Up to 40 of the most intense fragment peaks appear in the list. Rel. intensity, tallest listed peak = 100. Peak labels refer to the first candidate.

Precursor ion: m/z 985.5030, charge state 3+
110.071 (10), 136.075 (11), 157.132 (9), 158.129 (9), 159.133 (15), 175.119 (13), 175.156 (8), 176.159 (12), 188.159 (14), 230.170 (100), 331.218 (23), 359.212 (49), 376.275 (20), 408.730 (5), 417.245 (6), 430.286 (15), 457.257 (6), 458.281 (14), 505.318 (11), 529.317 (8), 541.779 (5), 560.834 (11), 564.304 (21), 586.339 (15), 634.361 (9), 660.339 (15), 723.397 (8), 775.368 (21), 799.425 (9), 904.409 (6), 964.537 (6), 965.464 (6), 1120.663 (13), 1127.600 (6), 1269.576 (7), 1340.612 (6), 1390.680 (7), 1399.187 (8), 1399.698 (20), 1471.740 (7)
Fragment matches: [(376.28, "y1 +K[TMT6plex]"), (505.32, "y2 +E"), (634.36, "y3 +E"), (1120.66, "y5 +K[TMT6plex]E"), (560.83, "y5^2"), (359.21, "b1 +[TMT6plex]-E"), (458.28, "b2 +V"), (660.34, "b4 +SD"), (775.37, "b5 +D"), (904.41, "b6 +E"), (331.22, "a1"), (430.29, "a2"), (230.17, "cleaved tag")]
Peptide matches:
1) [TMT6plex]-EVSDDEAEEK[TMT6plex]EDK[TMT6plex]EEEK[TMT6plex] (probable, 90%)
Mods: a TMT 6/10/11-plex tag on the N-terminus, a TMT 6/10/11-plex tag on K10, a TMT 6/10/11-plex tag on K13 and a TMT 6/10/11-plex tag on K17
Chemical formula: C113[13C]16H208N24[15N]4O49
Calculated mass: 2953.5063 Da
Precursor error: -6.5 ppm
Intensity explained: 55%
Bond coverage: 9 of 16
Protein: Heat shock protein HSP 90-alpha (HSP90AA1, P07900)

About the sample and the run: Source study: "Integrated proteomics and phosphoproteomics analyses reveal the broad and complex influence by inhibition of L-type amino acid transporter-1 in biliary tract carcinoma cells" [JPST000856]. Sample species: Homo sapiens. The sample: strain: KKU-213; material: biliary tract cancer cells; extract: whole proteome. Digestion of the proteins employed trypsin. Measured on Q Exactive.